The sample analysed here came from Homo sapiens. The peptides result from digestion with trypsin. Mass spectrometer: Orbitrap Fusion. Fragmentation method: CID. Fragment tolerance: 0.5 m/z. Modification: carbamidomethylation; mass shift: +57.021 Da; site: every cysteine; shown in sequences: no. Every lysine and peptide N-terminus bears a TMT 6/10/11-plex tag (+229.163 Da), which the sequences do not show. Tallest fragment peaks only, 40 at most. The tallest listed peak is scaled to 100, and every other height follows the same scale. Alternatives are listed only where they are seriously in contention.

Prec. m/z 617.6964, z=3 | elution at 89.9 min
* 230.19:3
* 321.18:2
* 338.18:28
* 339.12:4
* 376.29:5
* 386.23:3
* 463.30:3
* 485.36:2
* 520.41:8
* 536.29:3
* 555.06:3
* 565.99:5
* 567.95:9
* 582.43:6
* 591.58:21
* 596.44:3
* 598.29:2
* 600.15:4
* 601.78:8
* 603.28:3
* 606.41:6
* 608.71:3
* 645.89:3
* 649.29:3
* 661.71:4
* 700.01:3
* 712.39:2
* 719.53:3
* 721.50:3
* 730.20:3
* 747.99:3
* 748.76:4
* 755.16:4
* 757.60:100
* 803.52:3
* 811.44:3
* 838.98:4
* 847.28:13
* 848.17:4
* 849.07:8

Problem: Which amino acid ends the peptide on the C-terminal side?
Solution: The residue is arginine (R).

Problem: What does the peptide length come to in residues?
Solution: Residue count: 12.

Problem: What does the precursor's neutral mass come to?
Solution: 1850.067 Da. Working: subtract the proton mass 1.00728 from the m/z, then multiply by 3.

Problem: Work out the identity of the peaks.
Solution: 757.60 (b10++) | 338.18 (y2) | 838.98 (b11++) | 755.16 (y11++) | 811.44 (b6) | 719.53 (y10++) | 386.23 (a2) | 700.01 (b9++) | 712.39 (b5) | 485.36 (b3) | 598.29 (b4)

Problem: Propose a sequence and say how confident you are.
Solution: {"LAALNVTEKDYR": "confident"}

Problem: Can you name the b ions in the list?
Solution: b3, b4, b5, b6, b9, b10 and b11.

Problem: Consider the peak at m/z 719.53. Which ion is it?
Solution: At m/z 719.53 the ion is y10++, which denotes the last 10 residues (ALNVTEKDYR), charge 2+.